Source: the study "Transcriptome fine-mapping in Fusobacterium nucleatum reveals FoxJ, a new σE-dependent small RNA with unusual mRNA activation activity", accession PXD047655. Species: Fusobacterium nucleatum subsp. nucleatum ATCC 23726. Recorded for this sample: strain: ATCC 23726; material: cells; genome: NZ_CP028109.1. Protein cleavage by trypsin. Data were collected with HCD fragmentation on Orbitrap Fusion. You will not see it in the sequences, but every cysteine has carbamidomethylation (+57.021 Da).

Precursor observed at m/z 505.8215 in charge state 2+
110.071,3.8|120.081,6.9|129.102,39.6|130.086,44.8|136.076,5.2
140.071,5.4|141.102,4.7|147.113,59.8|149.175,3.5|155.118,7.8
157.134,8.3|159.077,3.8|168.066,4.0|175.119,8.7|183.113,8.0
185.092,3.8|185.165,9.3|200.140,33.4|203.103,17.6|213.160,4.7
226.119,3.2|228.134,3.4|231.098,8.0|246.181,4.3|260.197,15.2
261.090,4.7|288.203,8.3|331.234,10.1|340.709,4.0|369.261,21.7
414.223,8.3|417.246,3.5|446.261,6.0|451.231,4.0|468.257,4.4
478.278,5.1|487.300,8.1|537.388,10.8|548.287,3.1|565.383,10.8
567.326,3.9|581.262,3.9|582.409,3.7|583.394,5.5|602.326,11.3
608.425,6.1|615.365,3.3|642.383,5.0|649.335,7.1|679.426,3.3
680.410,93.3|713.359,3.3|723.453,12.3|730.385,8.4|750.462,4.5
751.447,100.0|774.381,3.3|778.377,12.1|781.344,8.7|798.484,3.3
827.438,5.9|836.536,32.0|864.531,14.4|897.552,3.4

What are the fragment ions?
129.10 is y1-H2O | 130.09 is y1-NH3 | 147.11 is y1 | 185.17 is a2 | 213.16 is b2 | 260.20 is y2 | 331.23 is y3 | 340.71 is b6++ | 369.26 is b3 | 446.26 is y4 | 468.26 is internal RPVN[Deamidated] | 537.39 is a5 | 565.38 is b5 | 642.38 is y6 | 680.41 is b6 | 723.45 is a7 | 751.45 is b7 | 798.48 is y7 | 836.54 is a8 | 864.53 is b8 | 897.55 is y8

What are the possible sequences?
IVRPVN[Deamidated]AIK [secure]